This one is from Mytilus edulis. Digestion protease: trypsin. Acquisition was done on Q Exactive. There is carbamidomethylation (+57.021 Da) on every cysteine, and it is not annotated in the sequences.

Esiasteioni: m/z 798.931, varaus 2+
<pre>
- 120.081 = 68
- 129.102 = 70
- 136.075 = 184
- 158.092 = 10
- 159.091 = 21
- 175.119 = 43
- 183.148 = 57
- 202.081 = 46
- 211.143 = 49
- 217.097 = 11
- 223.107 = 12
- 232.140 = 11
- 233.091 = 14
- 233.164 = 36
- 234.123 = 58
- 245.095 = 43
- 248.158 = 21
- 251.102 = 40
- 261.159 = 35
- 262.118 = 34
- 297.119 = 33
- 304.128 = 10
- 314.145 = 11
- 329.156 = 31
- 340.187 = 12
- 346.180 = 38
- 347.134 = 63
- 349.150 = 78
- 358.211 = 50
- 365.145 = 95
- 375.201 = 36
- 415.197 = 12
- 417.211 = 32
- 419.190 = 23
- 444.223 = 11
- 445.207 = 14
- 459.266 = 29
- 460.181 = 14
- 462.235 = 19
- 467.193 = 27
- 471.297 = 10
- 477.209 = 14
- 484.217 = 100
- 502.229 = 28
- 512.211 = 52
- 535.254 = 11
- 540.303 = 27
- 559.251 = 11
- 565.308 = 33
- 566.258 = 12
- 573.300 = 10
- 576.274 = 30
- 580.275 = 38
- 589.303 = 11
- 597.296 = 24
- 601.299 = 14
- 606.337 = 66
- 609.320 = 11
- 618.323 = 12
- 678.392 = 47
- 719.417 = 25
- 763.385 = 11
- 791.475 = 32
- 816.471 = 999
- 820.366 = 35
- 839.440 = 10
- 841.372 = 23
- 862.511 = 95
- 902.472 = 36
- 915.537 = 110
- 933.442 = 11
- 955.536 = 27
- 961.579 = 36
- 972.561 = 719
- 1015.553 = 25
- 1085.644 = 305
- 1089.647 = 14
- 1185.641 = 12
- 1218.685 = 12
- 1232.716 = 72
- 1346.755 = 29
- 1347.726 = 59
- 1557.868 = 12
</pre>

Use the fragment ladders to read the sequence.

The precursor at m/z 798.931 with charge 2+ has a neutral mass of 1595.847 Da.

Stepping through the y ions from the C-terminus, beginning from water plus a proton (19.018):
y1 175.119: +156.101 = R
y2 232.140: +57.021 = G
y3 346.180: +114.040 = N
y4 459.266: +113.086 = L/I
y5 606.337: +147.071 = F
y6 719.417: +113.080 = L/I
y7 816.471: +97.054 = P
y8 915.537: +99.066 = V
y9 972.561: +57.024 = G
y10 1085.644: +113.083 = L/I
y11 1232.716: +147.072 = F
y12 1346.755: +114.039 = N
How far from the last y ion to MH+? 250.10 = perhaps S + Y (order unknown)

Beginning at a proton (1.007), read the b ions from the N-terminus:
b2 251.102: +250.095 = perhaps S + Y (order unknown)
b3 365.145: +114.043 = N
b4 512.211: +147.066 = F

Together the steps give [250.095 Da]NFLGVPLFLNGR, with each open stretch written as its mass. Each L may be isoleucine.

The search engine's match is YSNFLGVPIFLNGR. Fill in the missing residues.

250.095 = YS (calculated 250.095)
The whole peptide comes to 1595.846 Da, against 1595.847 measured.

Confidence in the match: 99%
Peaks accounted for:
y1	175.119
y2	232.140
y3	346.180
y4	459.266
y5	606.337
y6	719.417
y7	816.471
y8	915.537
y9	972.561
y10	1085.644
y11	1232.716
y12	1346.755
b2	251.102
b3	365.145
b4	512.211
y1-NH3	158.092
y3-NH3	329.156
y5-NH3	589.303
y9-NH3	955.536
b2-H2O	233.091
b3-H2O	347.134
a2	223.107
a4	484.217
internal PI-CO	183.148
internal SN	202.081
internal PI	211.143
internal FL-CO	233.164
internal NF-CO	234.123
internal FL	261.159
internal NF	262.118
internal SNF	349.150
internal PIF	358.211
internal NFL	375.201
internal SNFL	462.235
internal PIFL	471.297
imm(F)	120.081
imm(Y)	136.075